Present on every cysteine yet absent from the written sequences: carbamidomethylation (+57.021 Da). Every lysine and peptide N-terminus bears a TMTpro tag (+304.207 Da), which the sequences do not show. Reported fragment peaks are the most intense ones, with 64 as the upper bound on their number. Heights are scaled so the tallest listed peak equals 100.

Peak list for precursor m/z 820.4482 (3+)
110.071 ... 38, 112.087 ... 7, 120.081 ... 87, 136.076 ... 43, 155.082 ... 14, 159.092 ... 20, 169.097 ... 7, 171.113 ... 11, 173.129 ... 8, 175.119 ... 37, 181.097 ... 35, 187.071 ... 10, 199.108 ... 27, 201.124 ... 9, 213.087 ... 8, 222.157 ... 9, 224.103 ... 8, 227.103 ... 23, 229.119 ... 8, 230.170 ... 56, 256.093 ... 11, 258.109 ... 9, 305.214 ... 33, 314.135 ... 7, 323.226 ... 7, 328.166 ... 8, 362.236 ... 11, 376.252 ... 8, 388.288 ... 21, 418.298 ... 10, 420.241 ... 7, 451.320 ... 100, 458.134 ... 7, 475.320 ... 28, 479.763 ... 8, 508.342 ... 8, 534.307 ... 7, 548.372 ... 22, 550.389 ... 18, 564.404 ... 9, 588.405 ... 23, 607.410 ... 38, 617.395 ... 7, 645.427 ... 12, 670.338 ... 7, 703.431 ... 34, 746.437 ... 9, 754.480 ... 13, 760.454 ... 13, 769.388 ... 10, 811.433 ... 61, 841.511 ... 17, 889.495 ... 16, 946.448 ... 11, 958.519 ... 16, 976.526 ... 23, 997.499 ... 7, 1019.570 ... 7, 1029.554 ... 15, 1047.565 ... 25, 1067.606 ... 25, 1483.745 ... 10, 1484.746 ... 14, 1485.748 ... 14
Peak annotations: imm. F = 120.081, internal AP = 169.097, internal PT-CO = 171.113, internal PT-H2O = 181.097, internal GE = 187.071, internal PT = 199.108, internal LD-CO = 201.124, internal PE = 227.103, internal LD = 229.119, tag ion = 305.214, internal PES = 314.135, b1 = 362.236, y1 = 451.320, b2 = 475.320, y7++ = 534.307, y2 = 550.389, b3 = 588.405, y3 = 607.410, b4 = 703.431, y4 = 754.480, b5 = 760.454, y5 = 841.511, b6 = 889.495, b7-H2O = 958.519, b7 = 976.526, a8 = 1019.570, b8-H2O = 1029.554, b8 = 1047.565, y7 = 1067.606
Top hit: GILDGESAPTFPESFGVK
Assignment confidence: 0.99
Formula: C100[13C]14H177N21[15N]4O34
Calculated mass: 2458.3241 Da
Precursor error: -0.5 ppm
Matched intensity: 56%
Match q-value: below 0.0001
Source protein: ADP-ribosylhydrolase ARH1 (ADPRH, P54922)
Species: Homo sapiens
Order taken from the database: P9-F11, P12-E13

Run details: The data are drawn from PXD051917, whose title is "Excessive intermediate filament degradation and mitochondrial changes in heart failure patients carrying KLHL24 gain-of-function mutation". The sample was sourced from Homo sapiens. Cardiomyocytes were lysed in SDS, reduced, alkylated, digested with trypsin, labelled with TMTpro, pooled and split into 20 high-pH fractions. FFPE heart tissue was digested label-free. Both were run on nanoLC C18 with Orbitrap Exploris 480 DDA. Digestion of the proteins employed trypsin. Fragmentation: HCD; instrument: Orbitrap Exploris 480.